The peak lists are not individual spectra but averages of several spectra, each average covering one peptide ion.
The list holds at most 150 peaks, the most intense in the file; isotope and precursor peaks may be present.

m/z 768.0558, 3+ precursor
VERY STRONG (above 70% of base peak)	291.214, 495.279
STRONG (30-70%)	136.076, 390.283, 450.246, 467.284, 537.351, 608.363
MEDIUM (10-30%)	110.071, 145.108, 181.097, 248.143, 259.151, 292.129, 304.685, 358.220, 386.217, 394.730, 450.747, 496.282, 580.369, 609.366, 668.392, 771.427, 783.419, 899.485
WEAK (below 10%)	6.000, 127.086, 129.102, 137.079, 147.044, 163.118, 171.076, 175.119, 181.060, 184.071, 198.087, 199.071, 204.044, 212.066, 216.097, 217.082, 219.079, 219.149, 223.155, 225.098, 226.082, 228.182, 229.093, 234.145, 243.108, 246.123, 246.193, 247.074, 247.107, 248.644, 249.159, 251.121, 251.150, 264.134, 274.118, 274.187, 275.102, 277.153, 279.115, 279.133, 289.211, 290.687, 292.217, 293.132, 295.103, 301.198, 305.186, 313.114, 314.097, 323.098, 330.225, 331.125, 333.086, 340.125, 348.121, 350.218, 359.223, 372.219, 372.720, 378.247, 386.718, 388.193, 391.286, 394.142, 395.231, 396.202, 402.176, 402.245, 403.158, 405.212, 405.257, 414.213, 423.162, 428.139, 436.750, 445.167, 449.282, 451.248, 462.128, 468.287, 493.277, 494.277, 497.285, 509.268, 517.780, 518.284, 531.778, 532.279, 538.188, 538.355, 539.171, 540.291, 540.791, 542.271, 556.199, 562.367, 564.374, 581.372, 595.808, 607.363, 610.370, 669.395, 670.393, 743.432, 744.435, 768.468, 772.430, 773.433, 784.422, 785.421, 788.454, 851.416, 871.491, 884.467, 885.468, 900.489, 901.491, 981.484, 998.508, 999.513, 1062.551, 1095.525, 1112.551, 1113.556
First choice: [+144.1021]-NVHLYQYQNNTDMFVK[+144.1021]
ID confidence: 0.99
Modifications: an iTRAQ 4-plex tag on the N-terminus and an iTRAQ 4-plex tag on K16; Calculated mass: 2301.1456 Da; Bonds covered: 15 of 15
Fragment matches: immonium H (110.07) | immonium Y (136.08) | immonium Y 13C (137.08) | tag ion (145.11) | internal-NT-H2O (198.09) | internal-TD-H2O (199.07) | internal-NT (216.10) | internal-TD (217.08) | internal-DM-CO (219.08) | internal-HL-CO (223.16) | internal-NN (229.09) | internal-QN (243.11) | internal-DM (247.07) | b_3++ (248.14) | b_3++ 13C (248.64) | internal-LY-CO (249.16) | internal-MF-CO (251.12) | internal-HL (251.15) | b_1 (259.15) | internal-YQ-CO (264.13) | y_1-NH3 (274.19) | internal-LY (277.15) | internal-MF (279.12) | y_1 (291.21) | internal-YQ (292.13) | y_1 13C (292.22) | internal-YQ 13C (293.13) | b_4++ (304.69) | b_4++ 13C (305.19) | internal-NTD-H2O (313.11) | a_2 (330.23) | internal-NTD (331.13) | internal-TDM (348.12) | internal-VHL (350.22) | b_2 (358.22) | b_2 13C (359.22) | b_5++ (386.22) | b_5++ 13C (386.72) | y_2 (390.28) | y_2 13C (391.29) | internal-DMF (394.14) | internal-LYQ (405.21) | internal-HLY (414.21) | internal-NNTD (445.17) | b_6++ (450.25) | b_6++ 13C (450.75) | b_6++ 13C2 (451.25) | a_3 (467.28) | a_3 13C (468.29) | b_3 (495.28) | b_3 13C (496.28) | b_3 13C2 (497.29) | b_7++ (531.78) | b_7++ 13C (532.28) | y_3 (537.35) | y_3 13C (538.36) | internal-HLYQ (542.27) | a_4 (580.37) | a_4 13C (581.37) | b_8++ (595.81) | b_4 (608.36) | b_4 13C (609.37) | b_4 13C2 (610.37) | y_4 (668.39) | y_4 13C (669.40) | y_4 13C2 (670.39) | a_5 (743.43) | a_5 13C (744.44) | b_5 (771.43) | b_5 13C (772.43) | b_5 13C2 (773.43) | y_5 (783.42) | y_5 13C (784.42) | y_5 13C2 (785.42) | a_6 (871.49) | y_6 (884.47) | y_6 13C (885.47) | b_6 (899.49) | b_6 13C (900.49) | b_6 13C2 (901.49) | y_7-NH3 (981.48) | y_7 (998.51) | y_7 13C (999.51) | b_7 (1062.55) | y_8-NH3 (1095.53) | y_8 (1112.55) | y_8 13C (1113.56)

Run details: The material is from Plasmodium falciparum. These are HCD spectra.